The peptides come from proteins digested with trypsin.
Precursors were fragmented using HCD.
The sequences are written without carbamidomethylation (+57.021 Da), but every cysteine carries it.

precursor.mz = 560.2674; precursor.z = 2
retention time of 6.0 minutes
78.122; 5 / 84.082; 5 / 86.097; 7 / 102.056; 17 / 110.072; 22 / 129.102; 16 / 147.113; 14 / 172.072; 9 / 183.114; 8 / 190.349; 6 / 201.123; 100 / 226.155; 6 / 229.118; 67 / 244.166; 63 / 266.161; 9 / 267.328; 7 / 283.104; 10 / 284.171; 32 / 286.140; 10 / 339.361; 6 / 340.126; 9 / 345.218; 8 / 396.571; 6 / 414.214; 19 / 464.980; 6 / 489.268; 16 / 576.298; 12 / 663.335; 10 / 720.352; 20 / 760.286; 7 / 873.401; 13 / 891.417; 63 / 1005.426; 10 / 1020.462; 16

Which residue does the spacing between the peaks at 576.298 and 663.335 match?
The spacing comes out at 87.037. That corresponds to serine (S), residue mass 87.032.

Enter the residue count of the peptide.
It has 12 residues.

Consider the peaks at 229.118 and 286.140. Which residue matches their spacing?
Here the gap is 57.022, a match for glycine (G) with its residue mass of 57.021.

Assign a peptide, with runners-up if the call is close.
VEGNGSSSGTPK (near certain, 99%)

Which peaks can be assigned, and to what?
201.12 = a2; 229.12 = b2; 891.42 = y10; 244.17 = y2; 720.35 = y8; 102.06 = Imm-E; 1020.46 = y11; 489.27 = y5; 129.10 = y1-H2O; 147.11 = y1; 873.40 = y10-H2O; 576.30 = y6; 663.34 = y7; 286.14 = b3; 172.07 = internal GN; 345.22 = y3; 226.16 = y2-H2O; 84.08 = Imm-K-NH3

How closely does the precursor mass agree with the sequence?
A theoretical m/z of 560.2675 puts the error at -0.1 ppm.

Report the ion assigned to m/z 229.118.
The peak at m/z 229.118 comes from b2, that is, the first 2 residues (VE), charge 1+.